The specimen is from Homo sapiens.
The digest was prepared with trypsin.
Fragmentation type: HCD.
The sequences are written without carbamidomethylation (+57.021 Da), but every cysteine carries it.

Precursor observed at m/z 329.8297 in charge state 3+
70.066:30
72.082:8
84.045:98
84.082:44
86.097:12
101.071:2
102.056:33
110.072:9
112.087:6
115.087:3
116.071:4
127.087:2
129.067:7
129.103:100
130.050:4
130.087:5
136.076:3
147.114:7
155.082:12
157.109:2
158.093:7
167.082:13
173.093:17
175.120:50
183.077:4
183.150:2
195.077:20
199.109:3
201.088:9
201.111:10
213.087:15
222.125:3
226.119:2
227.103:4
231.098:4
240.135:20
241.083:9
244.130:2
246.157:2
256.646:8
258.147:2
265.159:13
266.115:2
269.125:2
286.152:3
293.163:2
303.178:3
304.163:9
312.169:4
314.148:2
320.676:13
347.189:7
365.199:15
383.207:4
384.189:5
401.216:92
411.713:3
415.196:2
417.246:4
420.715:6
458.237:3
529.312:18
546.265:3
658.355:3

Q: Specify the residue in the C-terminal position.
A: Arginine, symbol R.

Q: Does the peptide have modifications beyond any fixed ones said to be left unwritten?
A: No, none.

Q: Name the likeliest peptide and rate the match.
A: EEAEKPER
Match probability: 0.99

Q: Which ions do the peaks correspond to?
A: 175.120 y1 +R, 304.163 y2 +E, 401.216 y3 +P, 201.111 y3 2+, 529.312 y4 +K, 265.159 y4 2+, 658.355 y5 +E, 365.199 y6 2+ +A, 157.109 y1-H2O, 158.093 y1-NH3, 286.152 y2-H2O, 383.207 y3-H2O, 384.189 y3-NH3, 256.646 y4-NH3 2+, 320.676 y5-H2O 2+, 420.715 y7-H2O 2+, 241.083 b2-H2O, 102.056 a1, 231.098 a2, 173.093 internal EA-CO, 183.077 internal EA-H2O, 199.109 internal PE-CO, 201.088 internal EA, 227.103 internal PE, 240.135 internal EK-H2O, 258.147 internal EK, 70.066 imm(P), 84.045 imm(E-H2O), 84.082 imm(K-NH3), 112.087 imm(R-NH3)

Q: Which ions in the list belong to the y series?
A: y1, y2, y3, y4, y5 and y6.

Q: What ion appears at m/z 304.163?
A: The ion observed at m/z 304.163 is y2. It represents the last 2 residues (ER), charge 1+.

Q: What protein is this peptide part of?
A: Glucosidase 2 subunit beta (PRKCSH, P14314), residues 181 to 188.

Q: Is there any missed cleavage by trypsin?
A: Missed sites: 0.